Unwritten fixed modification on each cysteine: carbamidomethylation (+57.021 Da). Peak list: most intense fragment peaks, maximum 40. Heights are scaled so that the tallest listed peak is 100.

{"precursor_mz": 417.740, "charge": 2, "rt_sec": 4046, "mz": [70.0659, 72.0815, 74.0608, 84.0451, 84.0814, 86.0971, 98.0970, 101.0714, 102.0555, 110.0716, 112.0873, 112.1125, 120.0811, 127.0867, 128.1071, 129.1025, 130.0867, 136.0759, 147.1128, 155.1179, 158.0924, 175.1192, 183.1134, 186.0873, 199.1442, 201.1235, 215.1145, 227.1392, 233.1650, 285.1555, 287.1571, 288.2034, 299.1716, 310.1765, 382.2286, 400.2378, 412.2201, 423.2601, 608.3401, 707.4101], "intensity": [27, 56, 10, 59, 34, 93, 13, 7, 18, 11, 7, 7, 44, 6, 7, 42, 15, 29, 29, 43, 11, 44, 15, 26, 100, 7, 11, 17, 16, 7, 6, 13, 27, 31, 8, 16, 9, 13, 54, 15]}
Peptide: (+26)-TVGQLYK
Match confidence: medium
Explained peaks: y1 at 147.1128 | y2 at 310.1765 | y3 at 423.2601 | y5 at 608.3401 | y6 at 707.4101 | b2 at 227.1392 | b4 at 412.2201 | y1-H2O at 129.1025 | y1-NH3 at 130.0867 | a2 at 199.1442 | GQ-CO internal at 158.0924 | GQ internal at 186.0873 | VGQ internal at 285.1555 | GQL internal at 299.1716 | V immonium at 72.0815 | T immonium at 74.0608 | Q-NH3 immonium at 84.0451 | K-NH3 immonium at 84.0814 | L/I immonium at 86.0971 | Q immonium at 101.0714 | Y immonium at 136.0759

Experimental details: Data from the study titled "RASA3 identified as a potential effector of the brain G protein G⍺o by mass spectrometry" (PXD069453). Sample from Mus musculus. Experimental condition: material: whole brain lysate immunoprecipitate; treatment: control IgG IP; extract: gel plug in-gel tryptic digest. For digestion, trypsin was used. Data were collected on Q Exactive Plus.